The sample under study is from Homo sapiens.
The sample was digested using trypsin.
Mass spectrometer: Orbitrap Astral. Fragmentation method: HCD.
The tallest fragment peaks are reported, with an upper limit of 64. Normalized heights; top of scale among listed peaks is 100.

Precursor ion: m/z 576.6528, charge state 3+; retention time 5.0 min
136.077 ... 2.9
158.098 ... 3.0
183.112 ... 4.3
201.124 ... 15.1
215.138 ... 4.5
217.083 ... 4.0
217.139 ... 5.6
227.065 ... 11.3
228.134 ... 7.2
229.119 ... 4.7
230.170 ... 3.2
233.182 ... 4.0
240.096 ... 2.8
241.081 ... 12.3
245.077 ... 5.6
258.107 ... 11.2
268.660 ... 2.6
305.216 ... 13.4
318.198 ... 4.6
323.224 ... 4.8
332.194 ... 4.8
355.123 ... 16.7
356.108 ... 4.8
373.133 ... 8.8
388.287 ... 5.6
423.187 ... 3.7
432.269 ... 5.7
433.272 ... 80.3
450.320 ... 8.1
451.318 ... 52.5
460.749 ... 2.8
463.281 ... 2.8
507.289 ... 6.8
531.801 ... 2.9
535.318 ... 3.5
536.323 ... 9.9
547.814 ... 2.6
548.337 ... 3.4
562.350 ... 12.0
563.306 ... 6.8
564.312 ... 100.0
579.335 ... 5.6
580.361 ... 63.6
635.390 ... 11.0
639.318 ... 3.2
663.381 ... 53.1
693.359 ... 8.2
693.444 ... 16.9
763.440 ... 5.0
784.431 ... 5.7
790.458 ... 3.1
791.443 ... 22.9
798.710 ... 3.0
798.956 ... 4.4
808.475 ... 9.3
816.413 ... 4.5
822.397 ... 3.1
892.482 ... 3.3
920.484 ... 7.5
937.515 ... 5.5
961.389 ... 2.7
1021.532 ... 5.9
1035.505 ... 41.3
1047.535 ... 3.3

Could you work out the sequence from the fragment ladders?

The precursor appears at m/z 576.6528 with charge 3+; its neutral mass is 1726.937 Da.

Starting from water plus a proton (19.018), the y series reads from the C-terminus:
y1 451.318: +432.300 = K(+304.21)
y2 580.361: +129.043 = E
y3 693.444: +113.083 = L/I
y4 808.475: +115.031 = D
y5 937.515: +129.040 = E
MH+ - last y ion: 790.43 = an unassigned stretch

b ions, from the N-terminus, starting at a proton (1.007):
b1 433.272: +432.265 = Q with the terminal +304.21
b2 564.312: +131.040 = M
b3 663.381: +99.069 = V
b4 791.443: +128.062 = Q
b5 920.484: +129.041 = E
b6 1035.505: +115.021 = D
Whole peptide (MH+, less water) minus the last b ion: 674.43 = an unassigned stretch

matched_peptide = [+304.2071]-QMVQEDLEK[+304.2071]; calculated_mass = 1726.942 Da. Telling L from I takes more than these masses.

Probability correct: 99%
Fragment ions: 201.124 = internal-DL-CO, 217.083 = internal-ED-CO, 227.065 = internal-ED-H2O, 228.134 = internal-VQ, 229.119 = internal-DL, 240.096 = internal-QE-H2O, 245.077 = internal-ED, 258.107 = internal-QE, 305.216 = cleaved tag, 355.123 = internal-QED-H2O, 373.133 = internal-QED, 433.272 = b(1), 451.318 = y(1), 460.749 = y(5)-NH3++, 536.323 = a(2), 562.350 = y(2)-H2O, 564.312 = b(2), 580.361 = y(2), 635.390 = a(3), 663.381 = b(3), 693.444 = y(3), 763.440 = a(4), 790.458 = y(4)-H2O, 791.443 = b(4), 808.475 = y(4), 892.482 = a(5), 920.484 = b(5), 937.515 = y(5), 1035.505 = b(6)